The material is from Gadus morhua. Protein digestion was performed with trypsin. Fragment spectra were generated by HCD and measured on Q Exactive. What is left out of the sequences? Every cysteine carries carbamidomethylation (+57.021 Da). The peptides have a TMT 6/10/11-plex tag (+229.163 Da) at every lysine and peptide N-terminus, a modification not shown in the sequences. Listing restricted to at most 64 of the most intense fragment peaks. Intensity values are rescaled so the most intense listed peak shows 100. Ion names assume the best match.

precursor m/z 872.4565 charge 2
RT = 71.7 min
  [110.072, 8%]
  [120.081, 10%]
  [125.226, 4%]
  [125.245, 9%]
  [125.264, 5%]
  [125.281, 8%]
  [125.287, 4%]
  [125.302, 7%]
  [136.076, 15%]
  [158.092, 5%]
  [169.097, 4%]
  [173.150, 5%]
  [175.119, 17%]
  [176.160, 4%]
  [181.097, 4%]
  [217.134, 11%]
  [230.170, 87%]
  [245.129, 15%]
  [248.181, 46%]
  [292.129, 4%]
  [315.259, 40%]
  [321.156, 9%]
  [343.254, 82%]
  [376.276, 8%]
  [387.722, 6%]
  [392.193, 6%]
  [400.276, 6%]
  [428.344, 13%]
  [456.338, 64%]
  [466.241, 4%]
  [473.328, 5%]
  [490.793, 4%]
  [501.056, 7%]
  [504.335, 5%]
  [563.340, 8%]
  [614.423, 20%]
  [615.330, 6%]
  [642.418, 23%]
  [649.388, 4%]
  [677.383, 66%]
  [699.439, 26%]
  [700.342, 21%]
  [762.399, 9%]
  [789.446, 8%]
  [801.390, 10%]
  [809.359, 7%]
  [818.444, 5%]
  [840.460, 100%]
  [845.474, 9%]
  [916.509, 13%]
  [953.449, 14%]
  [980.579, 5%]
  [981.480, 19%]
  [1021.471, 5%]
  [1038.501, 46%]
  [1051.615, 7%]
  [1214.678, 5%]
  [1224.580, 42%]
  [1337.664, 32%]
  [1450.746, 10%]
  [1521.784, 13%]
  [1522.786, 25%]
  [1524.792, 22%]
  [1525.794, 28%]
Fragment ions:
175.119,y1
466.241,y3
700.342,y5
801.390,y6
343.254,b1
456.338,b2
642.418,b3
699.439,b4
158.092,y1-NH3
321.156,y2-NH3
392.193,y6-H2O 2+
981.480,y8-CH4SO
1038.501,y9-CH4SO
1224.580,y10-CH4SO
1337.664,y11-CH4SO
980.579,b7-CH4SO
1051.615,b8-CH4SO
1214.678,b9-CH4SO
315.259,a1
428.344,a2
614.423,a3
840.460,p-CH4SO 2+
136.076,Y immonium
230.170,whole tag
ID: LLWGPM(ox)TAYQYR
Confidence in the match: 0.99
Mods: oxidation on M6
Molecular formula: C79[13C]4H123N18[15N]O20S
Mass error: -1.9 ppm
Matched intensity: 61%
Bond coverage: 8 of 11
Neutral mass: 1742.898 Da
Order taken from the database: P5-M6, A8-Y9, Q10-Y11